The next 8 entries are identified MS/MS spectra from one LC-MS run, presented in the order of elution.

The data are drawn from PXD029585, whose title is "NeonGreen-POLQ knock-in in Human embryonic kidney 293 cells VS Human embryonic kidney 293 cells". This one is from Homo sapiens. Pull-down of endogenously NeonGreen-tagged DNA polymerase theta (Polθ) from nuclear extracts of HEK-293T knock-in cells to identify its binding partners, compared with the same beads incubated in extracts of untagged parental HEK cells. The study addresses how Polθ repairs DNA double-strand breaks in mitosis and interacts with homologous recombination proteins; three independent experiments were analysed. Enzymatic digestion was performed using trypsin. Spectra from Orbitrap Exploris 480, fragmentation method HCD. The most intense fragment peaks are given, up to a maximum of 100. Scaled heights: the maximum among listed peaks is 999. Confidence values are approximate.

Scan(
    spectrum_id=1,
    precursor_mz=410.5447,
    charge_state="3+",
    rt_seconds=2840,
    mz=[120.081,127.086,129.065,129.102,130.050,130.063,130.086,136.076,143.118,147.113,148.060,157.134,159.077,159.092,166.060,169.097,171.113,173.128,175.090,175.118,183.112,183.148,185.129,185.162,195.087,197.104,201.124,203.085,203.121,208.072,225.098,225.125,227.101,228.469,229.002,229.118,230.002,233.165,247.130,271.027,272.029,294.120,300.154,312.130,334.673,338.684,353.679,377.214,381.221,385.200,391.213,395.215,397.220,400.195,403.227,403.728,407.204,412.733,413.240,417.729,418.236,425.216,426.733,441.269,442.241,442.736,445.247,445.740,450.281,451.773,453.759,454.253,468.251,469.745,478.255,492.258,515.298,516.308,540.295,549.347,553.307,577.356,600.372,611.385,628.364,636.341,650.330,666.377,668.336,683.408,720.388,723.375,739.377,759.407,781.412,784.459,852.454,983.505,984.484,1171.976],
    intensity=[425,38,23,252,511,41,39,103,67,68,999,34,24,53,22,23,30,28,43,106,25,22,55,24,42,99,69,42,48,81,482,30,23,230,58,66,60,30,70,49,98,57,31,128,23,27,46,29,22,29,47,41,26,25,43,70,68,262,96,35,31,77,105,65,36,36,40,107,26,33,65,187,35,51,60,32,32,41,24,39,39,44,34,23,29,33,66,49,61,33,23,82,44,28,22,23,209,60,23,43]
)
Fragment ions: 130.05 (y1-H2O); 148.06 (y1); 157.13 (internal LA-CO); 173.13 (internal SL-CO); 175.09 (internal AM-CO); 183.11 (internal SL-H2O); 185.13 (internal LA); 197.10 (a2); 201.12 (internal SL); 203.09 (internal AM); 225.10 (b2); 229.12 (y2-H2O); 247.13 (y2); 294.12 (b3-H2O); 300.15 (internal DLA); 312.13 (b3); 334.67 (b6(2+)); 391.21 (b7(2+)); 397.22 (a4); 407.20 (b4-H2O); 417.73 (b8-H2O(2+)); 425.22 (b4); 426.73 (b8(2+)); 492.26 (b9(2+)); 553.31 (b5); 650.33 (b6-H2O); 668.34 (b6); 781.41 (b7); 852.45 (b8); 983.51 (b9)
Top candidate: SHSLKDLAMVE
P(correct): 0.99
Monoisotopic mass: 1228.6122 Da

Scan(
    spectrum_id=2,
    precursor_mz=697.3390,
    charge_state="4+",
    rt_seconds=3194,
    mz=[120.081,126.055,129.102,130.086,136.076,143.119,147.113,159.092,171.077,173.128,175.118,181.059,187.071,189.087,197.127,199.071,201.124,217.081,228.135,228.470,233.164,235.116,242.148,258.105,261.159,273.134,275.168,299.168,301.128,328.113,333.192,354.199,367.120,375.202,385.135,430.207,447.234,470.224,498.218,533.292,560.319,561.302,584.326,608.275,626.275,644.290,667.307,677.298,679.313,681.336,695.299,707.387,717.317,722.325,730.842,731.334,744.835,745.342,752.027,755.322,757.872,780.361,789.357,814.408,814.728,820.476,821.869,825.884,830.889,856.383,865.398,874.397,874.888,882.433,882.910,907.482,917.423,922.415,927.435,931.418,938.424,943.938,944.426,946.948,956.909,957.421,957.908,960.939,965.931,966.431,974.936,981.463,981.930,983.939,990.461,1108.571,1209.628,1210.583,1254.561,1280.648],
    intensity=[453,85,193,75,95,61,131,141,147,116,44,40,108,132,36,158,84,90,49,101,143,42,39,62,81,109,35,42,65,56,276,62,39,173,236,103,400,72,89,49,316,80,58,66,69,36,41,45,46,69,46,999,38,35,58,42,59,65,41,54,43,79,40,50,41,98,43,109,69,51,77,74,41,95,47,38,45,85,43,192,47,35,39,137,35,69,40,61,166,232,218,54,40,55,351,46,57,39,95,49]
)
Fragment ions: 120.08 (immonium F); 129.10 (y1-H2O); 130.09 (y1-NH3); 147.11 (y1); 159.09 (immonium W); 173.13 (internal SI-CO); 187.07 (internal EG); 189.09 (a2); 199.07 (b2-H2O); 201.12 (internal SI); 217.08 (b2); 228.14 (internal IN); 233.16 (internal IF-CO); 242.15 (internal LQ); 261.16 (internal IF); 273.13 (internal NW-CO); 301.13 (internal NW); 328.11 (b3-H2O); 333.19 (y2); 354.20 (y5(2+)); 375.20 (internal FIN); 385.14 (b4-H2O); 430.21 (y3-NH3); 447.23 (y3); 498.22 (b5-H2O); 560.32 (y4); 608.28 (internal PHATSN); 626.28 (b6-H2O); 644.29 (b6); 707.39 (y5); 744.84 (b13-H2O(2+)); 745.34 (b13-NH3(2+)); 755.32 (b7-H2O); 780.36 (b14-H2O(2+)); 789.36 (b14(2+)); 814.41 (y21(3+)); 820.48 (y6); 830.89 (b15-H2O(2+)); 874.40 (b16-H2O(2+)); 874.89 (b16-NH3(2+)); 931.42 (b17-H2O(2+)); 974.94 (b18-H2O(2+)); 983.94 (b18(2+)); 1108.57 (y9); 1209.63 (y10); 1254.56 (b11-H2O); 1280.65 (y11)
Top candidate: ESEGLQEQKENPHATSNSIFINWK
P(correct): 0.99
Monoisotopic mass: 2785.3307 Da

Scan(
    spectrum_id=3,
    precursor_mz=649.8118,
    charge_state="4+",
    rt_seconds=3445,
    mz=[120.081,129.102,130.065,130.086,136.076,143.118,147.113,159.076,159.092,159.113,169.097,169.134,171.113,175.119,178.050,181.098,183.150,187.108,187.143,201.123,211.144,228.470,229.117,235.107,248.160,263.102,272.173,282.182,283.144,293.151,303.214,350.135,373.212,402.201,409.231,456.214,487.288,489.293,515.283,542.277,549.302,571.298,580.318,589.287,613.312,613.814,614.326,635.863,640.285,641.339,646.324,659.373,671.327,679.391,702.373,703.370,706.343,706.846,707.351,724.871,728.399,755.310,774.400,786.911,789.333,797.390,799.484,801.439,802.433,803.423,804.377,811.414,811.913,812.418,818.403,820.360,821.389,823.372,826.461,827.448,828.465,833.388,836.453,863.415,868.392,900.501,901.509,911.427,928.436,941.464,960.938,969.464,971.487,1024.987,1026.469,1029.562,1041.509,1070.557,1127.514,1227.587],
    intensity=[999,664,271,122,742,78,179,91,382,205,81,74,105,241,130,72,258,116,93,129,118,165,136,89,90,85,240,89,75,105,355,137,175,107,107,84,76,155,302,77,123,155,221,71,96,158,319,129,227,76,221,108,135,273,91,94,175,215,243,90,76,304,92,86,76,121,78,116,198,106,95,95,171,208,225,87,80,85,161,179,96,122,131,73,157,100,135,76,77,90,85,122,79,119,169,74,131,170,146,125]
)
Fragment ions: 120.08 (immonium F); 129.10 (y1-H2O); 130.09 (y1-NH3); 147.11 (y1); 159.09 (immonium W); 159.11 (a2); 169.10 (b2-H2O); 187.11 (b2); 248.16 (y2); 571.30 (y4); 928.44 (y7); 960.94 (y15(2+)); 1024.99 (y16(2+)); 1041.51 (y8); 1227.59 (y9)
Top candidate: VSDFVKENSPEHWLQNDWHTK
P(correct): 0.90
Monoisotopic mass: 2595.2142 Da

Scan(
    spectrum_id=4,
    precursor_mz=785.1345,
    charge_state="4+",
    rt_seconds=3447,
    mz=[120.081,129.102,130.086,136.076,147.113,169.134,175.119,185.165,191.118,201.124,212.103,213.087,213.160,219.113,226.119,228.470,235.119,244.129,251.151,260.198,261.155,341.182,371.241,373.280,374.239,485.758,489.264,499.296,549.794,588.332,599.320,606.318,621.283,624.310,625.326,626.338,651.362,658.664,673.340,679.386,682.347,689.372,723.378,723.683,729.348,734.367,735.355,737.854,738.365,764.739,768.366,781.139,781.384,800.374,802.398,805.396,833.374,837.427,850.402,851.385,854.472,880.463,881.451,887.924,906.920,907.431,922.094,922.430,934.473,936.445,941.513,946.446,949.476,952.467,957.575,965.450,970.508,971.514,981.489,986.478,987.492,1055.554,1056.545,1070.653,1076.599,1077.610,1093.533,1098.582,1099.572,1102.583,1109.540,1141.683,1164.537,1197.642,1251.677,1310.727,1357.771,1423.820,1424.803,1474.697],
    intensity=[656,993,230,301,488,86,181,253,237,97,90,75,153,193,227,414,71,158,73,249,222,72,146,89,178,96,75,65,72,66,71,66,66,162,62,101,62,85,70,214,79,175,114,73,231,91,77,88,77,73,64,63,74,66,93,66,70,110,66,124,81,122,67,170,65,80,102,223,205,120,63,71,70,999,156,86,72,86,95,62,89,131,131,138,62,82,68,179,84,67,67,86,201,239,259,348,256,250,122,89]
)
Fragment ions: 120.08 (immonium F); 129.10 (y1-H2O); 130.09 (y1-NH3); 136.08 (immonium Y); 147.11 (y1); 191.12 (a2); 219.11 (b2); 244.13 (y2-NH3); 261.16 (y2); 341.18 (internal PDK); 374.24 (y3); 489.26 (y4); 588.33 (y5); 651.36 (b5); 658.66 (y17(3+)); 673.34 (b11-H2O(2+)); 682.35 (b11(2+)); 729.35 (y19(3+)); 737.85 (y12(2+)); 768.37 (b13(2+)); 850.40 (y14-H2O(2+)); 887.92 (y15(2+)); 922.09 (b23(3+)); 922.43 (b23(3+) 13C); 949.48 (b16(2+)); 952.47 (b7); 981.49 (y8); 987.49 (y17(2+)); 1093.53 (y19(2+)); 1109.54 (y9); 1164.54 (b9); 1474.70 (y12)
Top candidate: FAIYRWDPDKAGDKPHMQTYEVDLNK
P(correct): 0.99
Monoisotopic mass: 3136.5077 Da

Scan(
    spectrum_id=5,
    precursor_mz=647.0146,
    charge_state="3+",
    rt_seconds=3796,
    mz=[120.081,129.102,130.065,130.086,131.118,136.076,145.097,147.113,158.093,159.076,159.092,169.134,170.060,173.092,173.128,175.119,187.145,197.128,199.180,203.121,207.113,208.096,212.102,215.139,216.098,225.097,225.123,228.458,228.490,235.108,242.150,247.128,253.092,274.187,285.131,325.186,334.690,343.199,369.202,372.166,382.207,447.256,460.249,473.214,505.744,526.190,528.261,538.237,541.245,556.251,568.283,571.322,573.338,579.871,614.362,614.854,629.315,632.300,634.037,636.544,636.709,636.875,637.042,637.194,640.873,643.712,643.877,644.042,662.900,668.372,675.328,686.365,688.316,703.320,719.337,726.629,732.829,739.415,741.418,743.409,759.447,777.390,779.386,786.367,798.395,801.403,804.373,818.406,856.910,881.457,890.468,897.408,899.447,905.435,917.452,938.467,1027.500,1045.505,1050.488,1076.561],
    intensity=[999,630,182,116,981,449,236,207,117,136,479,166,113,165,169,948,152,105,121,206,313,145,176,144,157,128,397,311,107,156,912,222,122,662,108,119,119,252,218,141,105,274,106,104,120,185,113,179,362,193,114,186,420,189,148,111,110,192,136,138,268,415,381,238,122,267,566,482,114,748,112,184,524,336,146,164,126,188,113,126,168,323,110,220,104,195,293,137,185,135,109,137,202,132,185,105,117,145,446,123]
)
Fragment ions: 120.08 (immonium F); 129.10 (y1-H2O); 130.09 (y1-NH3); 147.11 (y1); 207.11 (a2); 235.11 (b2); 334.69 (y6(2+)); 571.32 (y5); 668.37 (y6); 739.42 (y7); 917.45 (b9)
Top candidate: SFETAVAPNVALAPPAQQK
P(correct): 0.90
Monoisotopic mass: 1938.0211 Da

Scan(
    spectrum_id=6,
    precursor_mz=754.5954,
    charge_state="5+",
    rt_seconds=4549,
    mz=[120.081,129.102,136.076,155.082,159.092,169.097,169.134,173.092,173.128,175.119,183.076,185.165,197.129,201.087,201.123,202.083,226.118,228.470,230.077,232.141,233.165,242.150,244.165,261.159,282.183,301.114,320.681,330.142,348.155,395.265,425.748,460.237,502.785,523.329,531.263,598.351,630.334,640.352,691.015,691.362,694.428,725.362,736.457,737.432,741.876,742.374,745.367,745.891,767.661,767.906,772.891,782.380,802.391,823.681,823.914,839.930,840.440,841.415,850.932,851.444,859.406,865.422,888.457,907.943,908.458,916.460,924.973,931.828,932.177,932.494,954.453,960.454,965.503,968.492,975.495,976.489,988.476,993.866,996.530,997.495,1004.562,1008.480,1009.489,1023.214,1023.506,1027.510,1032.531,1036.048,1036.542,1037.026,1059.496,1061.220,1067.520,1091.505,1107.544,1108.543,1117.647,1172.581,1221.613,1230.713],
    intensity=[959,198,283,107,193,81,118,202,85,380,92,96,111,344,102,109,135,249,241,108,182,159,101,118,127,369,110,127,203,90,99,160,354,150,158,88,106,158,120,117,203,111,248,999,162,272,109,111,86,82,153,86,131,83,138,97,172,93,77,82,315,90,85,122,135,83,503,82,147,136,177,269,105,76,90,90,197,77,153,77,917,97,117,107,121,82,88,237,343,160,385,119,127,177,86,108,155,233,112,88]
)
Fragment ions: 120.08 (immonium F); 173.09 (a2); 175.12 (y1); 183.08 (b2-H2O); 201.09 (b2); 320.68 (y5(2+)); 330.14 (b3-H2O); 348.16 (b3); 425.75 (y7(2+)); 502.79 (y9(2+)); 640.35 (y5); 931.83 (y25(3+)); 993.87 (y27(3+)); 1004.56 (y9); 1036.05 (y19(2+)); 1036.54 (y19(2+) 13C); 1117.65 (y10)
Top candidate: EAFLQNSSVLDRLPQPAESSTHMLLPGPLHSLQR
P(correct): 0.90
Monoisotopic mass: 3767.9417 Da

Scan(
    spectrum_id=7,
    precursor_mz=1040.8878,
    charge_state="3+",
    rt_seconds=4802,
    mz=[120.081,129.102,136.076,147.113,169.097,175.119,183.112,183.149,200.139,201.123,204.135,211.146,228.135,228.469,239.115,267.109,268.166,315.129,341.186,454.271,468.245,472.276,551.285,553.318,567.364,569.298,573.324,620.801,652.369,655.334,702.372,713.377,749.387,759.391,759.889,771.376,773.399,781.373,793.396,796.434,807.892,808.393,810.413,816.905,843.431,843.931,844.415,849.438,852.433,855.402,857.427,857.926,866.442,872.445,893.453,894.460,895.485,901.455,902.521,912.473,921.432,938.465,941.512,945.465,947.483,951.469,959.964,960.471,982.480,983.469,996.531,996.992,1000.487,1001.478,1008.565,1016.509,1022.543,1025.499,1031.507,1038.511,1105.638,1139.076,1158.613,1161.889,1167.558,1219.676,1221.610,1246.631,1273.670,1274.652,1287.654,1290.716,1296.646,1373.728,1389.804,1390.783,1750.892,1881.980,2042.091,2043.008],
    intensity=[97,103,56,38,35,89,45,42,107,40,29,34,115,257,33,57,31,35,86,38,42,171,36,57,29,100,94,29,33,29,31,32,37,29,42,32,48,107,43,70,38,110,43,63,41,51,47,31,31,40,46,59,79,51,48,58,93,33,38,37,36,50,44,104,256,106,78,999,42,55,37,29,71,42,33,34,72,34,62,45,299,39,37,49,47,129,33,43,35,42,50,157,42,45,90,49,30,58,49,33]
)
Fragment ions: 120.08 (immonium F); 129.10 (y1-H2O); 147.11 (y1); 200.14 (a2); 204.14 (y2); 228.14 (b2); 454.27 (y4); 553.32 (y10(2+)); 567.36 (y5); 620.80 (b11-NH3(2+)); 652.37 (internal PLVNDL); 759.39 (b13(2+)); 759.89 (b13(2+) 13C); 771.38 (b7); 796.43 (y7); 807.89 (b14-H2O(2+)); 808.39 (b14-NH3(2+)); 816.91 (b14(2+)); 855.40 (b8-NH3); 857.43 (b15-H2O(2+)); 857.93 (b15-NH3(2+)); 866.44 (b15(2+)); 895.49 (y8); 982.48 (b9-H2O); 983.47 (b9-NH3); 1000.49 (b9); 1008.57 (y9); 1105.64 (y10); 1219.68 (y11); 1273.67 (y12-NH3); 1290.72 (y12); 1373.73 (y25(2+)); 1389.80 (y13)
Top candidate: QVFGTHTTQKELFDVVANPLVNDLIHGK
P(correct): 0.99
Monoisotopic mass: 3119.6404 Da

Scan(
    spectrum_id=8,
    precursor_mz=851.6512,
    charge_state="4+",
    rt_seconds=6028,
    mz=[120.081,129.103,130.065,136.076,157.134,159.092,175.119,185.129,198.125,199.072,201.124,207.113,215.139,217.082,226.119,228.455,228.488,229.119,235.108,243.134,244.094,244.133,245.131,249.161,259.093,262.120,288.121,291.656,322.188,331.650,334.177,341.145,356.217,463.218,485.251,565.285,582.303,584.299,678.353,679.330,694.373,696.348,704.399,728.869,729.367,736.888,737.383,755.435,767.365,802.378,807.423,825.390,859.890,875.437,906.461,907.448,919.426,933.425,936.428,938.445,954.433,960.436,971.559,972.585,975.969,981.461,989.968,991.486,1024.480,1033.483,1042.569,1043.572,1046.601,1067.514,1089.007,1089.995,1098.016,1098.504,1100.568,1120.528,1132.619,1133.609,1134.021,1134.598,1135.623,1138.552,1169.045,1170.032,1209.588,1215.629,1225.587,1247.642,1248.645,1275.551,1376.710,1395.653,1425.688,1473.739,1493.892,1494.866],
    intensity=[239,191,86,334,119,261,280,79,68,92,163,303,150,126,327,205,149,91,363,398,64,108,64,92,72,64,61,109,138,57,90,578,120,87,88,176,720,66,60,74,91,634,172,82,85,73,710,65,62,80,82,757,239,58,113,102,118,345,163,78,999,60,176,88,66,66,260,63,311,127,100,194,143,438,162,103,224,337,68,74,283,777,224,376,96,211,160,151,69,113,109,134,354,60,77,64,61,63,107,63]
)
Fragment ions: 120.08 (immonium F); 136.08 (immonium Y); 157.13 (internal AL-CO); 175.12 (y1); 185.13 (internal AL); 199.07 (internal SE-H2O); 201.12 (internal LS); 207.11 (a2); 215.14 (internal LE-CO); 217.08 (internal SE); 229.12 (internal LD); 235.11 (b2); 243.13 (internal LE); 244.09 (internal EN); 259.09 (internal EE); 288.12 (internal SEA); 291.66 (y4(2+)); 322.19 (y2); 341.15 (internal ENP); 463.22 (b4); 485.25 (y3); 565.29 (y4-NH3); 582.30 (y4); 696.35 (y5); 704.40 (b6); 802.38 (b13(2+)); 825.39 (y6); 859.89 (b14(2+)); 906.46 (b8); 933.43 (b15(2+)); 954.43 (y7); 981.46 (b16-NH3(2+)); 989.97 (b16(2+)); 1024.48 (b17-H2O(2+)); 1033.48 (b17(2+)); 1067.51 (y8); 1089.01 (b18-H2O(2+)); 1098.02 (b18(2+)); 1138.55 (y9); 1169.05 (b20(2+)); 1209.59 (y10); 1225.59 (b21(2+)); 1395.65 (b11)
Top candidate: SFLDKLSDYYYHADFLSEAALEENPYFR
P(correct): 0.99
Monoisotopic mass: 3402.5721 Da